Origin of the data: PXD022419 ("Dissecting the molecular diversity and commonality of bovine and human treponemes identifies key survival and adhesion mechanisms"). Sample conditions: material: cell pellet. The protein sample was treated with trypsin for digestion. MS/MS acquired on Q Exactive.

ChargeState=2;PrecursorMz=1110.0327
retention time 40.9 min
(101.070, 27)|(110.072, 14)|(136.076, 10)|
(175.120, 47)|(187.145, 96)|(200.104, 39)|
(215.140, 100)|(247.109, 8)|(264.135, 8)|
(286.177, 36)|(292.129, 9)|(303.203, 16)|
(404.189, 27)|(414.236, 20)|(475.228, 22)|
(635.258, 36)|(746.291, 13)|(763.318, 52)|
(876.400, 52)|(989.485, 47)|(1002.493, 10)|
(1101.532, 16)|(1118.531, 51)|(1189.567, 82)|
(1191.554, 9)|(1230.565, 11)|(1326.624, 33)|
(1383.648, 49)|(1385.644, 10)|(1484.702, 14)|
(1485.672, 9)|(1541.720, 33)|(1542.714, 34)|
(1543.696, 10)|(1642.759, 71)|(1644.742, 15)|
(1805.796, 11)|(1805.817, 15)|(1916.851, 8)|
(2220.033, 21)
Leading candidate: TLAQYTGTGHAELIQC[+57.0215]AGGDR [very strong]
Mods: carbamidomethylation on C16 | Molecular formula: C92H147N29O33S | Theoretical neutral mass: 2218.0437 Da | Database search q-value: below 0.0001 | From protein: Arginine deiminase (arcA, A0AA87TEY8) | Position in protein: 320-340 | Stretches of unproven order: T1-L2, G18-D20
Ions assigned: 101.070 (Imm-Q), 110.072 (Imm-H), 136.076 (Imm-Y), 175.120 (y1), 187.145 (a2), 200.104 (internal AQ), 215.140 (b2), 264.135 (internal QY-CO), 286.177 (b3), 292.129 (internal QY), 404.189 (y4), 414.236 (b4), 475.228 (y5), 635.258 (y6), 746.291 (y7-NH3), 763.318 (y7), 876.400 (y8), 989.485 (y9), 1101.532 (b11), 1118.531 (y10), 1189.567 (y11), 1230.565 (b12), 1326.624 (y12), 1383.648 (y13), 1484.702 (y14), 1541.720 (y15), 1542.714 (y15 M+1), 1642.759 (y16), 1805.817 (y17), 1916.851 (y18-NH3)